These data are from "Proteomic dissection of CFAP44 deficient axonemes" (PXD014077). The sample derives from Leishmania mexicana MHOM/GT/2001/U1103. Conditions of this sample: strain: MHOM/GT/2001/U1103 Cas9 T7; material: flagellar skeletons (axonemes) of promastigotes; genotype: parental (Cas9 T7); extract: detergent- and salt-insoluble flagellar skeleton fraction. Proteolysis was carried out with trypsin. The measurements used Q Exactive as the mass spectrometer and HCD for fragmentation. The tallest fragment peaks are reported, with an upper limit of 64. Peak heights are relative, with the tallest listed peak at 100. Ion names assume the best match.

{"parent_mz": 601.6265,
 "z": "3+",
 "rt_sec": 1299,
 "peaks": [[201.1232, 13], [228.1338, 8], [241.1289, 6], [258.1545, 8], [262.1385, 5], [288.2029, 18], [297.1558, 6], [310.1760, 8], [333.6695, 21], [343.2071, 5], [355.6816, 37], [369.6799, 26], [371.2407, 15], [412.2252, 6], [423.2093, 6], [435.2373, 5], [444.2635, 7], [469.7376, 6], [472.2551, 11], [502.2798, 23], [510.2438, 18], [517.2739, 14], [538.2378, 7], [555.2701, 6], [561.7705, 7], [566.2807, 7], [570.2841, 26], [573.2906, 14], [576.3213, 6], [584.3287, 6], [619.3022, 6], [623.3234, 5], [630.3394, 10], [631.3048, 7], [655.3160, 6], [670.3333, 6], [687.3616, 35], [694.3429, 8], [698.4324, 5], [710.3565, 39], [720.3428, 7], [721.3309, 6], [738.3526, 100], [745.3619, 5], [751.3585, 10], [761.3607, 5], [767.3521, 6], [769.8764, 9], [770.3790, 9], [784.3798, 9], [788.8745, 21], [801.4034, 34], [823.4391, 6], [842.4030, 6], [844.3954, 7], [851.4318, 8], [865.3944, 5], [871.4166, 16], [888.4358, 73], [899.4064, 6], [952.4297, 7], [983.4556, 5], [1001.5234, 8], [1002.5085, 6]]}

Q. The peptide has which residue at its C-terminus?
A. Arginine [R].

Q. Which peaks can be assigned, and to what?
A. 435.2373 [y3+]; 566.2807 [y4+]; 694.3429 [y5+]; 751.3585 [y6+]; 865.3944 [y7+]; 952.4297 [y8+]; 201.1232 [b2+]; 472.2551 [b4+]; 738.3526 [b6+]; 369.6799 [b6++]; 851.4318 [b7+]; 469.7376 [b8++]; 555.2701 [b10++]; 619.3022 [b11++]; 258.1545 [y2-CH4SO+]; 371.2407 [y3-CH4SO+]; 502.2798 [y4-CH4SO+]; 630.3394 [y5-CH4SO+]; 687.3616 [y6-CH4SO+]; 801.4034 [y7-CH4SO+]; 888.4358 [y8-CH4SO+]; 1001.5234 [y9-CH4SO+]; 842.4030 [y14-H2O++]; 720.3428 [b6-H2O+]; 721.3309 [b6-NH3+]; 710.3565 [a6+]; 823.4391 [a7+]; 423.2093 [int(REH)]; 538.2378 [int(DREH)]

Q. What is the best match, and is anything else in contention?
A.
#1 TVDREHISNGQMIM[Oxidation]R (high)
#2 TVDREHISNGQM[Oxidation]IMR (very low)
The site of the modification is ambiguous.

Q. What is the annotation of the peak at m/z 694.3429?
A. At m/z 694.3429: y5+, corresponding to the last 5 residues (QMIMR), charge 1+.

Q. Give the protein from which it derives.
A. Uncharacterized protein (LMXM_27_1220, E9AZ25), residues 386 to 400.